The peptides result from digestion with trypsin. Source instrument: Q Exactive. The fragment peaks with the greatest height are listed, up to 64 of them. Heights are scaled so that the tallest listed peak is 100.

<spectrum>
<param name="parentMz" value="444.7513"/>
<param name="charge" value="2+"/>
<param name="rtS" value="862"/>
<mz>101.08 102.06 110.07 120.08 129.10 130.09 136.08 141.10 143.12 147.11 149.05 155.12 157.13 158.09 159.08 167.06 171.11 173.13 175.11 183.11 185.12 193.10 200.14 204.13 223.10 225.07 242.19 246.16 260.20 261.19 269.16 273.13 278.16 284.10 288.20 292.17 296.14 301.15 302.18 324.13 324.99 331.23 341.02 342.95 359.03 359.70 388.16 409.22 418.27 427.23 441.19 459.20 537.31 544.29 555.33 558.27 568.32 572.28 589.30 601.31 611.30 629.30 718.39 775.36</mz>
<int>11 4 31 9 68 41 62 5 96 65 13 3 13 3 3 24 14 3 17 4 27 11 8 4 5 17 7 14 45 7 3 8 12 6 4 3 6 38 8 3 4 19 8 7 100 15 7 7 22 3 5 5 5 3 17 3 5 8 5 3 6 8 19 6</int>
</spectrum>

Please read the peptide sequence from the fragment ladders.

The neutral mass of the precursor (m/z 444.7513, 2+) is 887.488 Da.

Here is the y series, read from the C-terminus and starting from water plus a proton (19.018):
y1 147.11: +128.09 = K
y2 260.20: +113.09 = L/I
y4 418.27: +158.07 = a gap (could be A + S, or G + T, in either order)
y5 555.33: +137.06 = H
y6 718.39: +163.06 = Y
From the final y ion to the full peptide (MH+): 170.11 = a gap (could be A + V, or G + L/I, in either order)

Reading from the N-terminal end, the b series starts at a proton (1.007):
b2 171.11: +170.10 = a gap (could be A + V, or G + L/I, in either order)
b ion 558.27: +387.16 = a stretch that the mass alone does not identify
b ion 629.30: +71.03 = A
From the end of the b ladder to the whole peptide (MH+, less water): 241.18 = a gap (could be K + L/I, in either order)

The complement of y 418.27 lies 87.04 from b 558.27: S

These singly charged ions give only part of the sequence: [gap 170.10]YHSALK. Any L could be I.

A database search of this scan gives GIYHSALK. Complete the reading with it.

170.10 Da is GI, whose residues add up to 170.106.
Calculated mass 887.487 Da; observed 887.488 Da.

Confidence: 99%
Identified fragments: {"y1": 147.11, "y2": 260.20, "y4": 418.27, "y5": 555.33, "y6": 718.39, "y6++": 359.70, "b2": 171.11, "b5": 558.27, "b6": 629.30, "y1-H2O": 129.10, "y1-NH3": 130.09, "y2-H2O": 242.19, "y5-H2O": 537.31, "y5-H2O++": 269.16, "b6-H2O": 611.30, "a2": 143.12, "internal SA": 159.08, "internal HSA": 296.14, "internal YHS": 388.16, "internal HSAL": 409.22, "internal YHSA": 459.20, "H immonium": 110.07, "Y immonium": 136.08}